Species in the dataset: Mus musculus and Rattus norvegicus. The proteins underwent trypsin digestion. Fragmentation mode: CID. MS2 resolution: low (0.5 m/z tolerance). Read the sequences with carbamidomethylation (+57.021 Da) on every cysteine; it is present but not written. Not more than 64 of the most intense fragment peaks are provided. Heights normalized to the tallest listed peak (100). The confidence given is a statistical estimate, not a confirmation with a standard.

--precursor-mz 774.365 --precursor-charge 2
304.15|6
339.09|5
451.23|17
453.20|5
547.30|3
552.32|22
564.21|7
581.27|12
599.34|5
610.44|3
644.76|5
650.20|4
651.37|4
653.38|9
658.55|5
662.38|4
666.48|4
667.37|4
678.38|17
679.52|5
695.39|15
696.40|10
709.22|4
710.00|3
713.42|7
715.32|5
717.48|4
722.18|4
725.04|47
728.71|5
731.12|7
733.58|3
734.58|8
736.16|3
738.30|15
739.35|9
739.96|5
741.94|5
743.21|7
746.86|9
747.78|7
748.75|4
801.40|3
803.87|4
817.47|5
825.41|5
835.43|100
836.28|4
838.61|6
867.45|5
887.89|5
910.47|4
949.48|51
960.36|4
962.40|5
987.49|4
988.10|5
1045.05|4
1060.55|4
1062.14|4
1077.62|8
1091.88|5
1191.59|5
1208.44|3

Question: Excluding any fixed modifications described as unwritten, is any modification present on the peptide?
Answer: No.

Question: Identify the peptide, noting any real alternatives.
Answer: ELNNQNPWTFER, confident, 99%

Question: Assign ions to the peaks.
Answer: y2 304.15 | y3 451.23 | y4 552.32 | y5 738.30 | y6 835.43 | y7 949.48 | y8 1077.62 | y9 1191.59 | y10++ 653.38 | b5 599.34 | b6 713.42 | y6-H2O 817.47 | y8-NH3 1060.55 | b3-H2O 339.09 | b4-H2O 453.20 | b5-H2O 581.27 | b6-H2O 695.39 | y5 isotope 739.35 | y6 isotope 836.28

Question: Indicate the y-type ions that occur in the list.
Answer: y2, y3, y4, y5, y6, y7, y8, y9 and y10.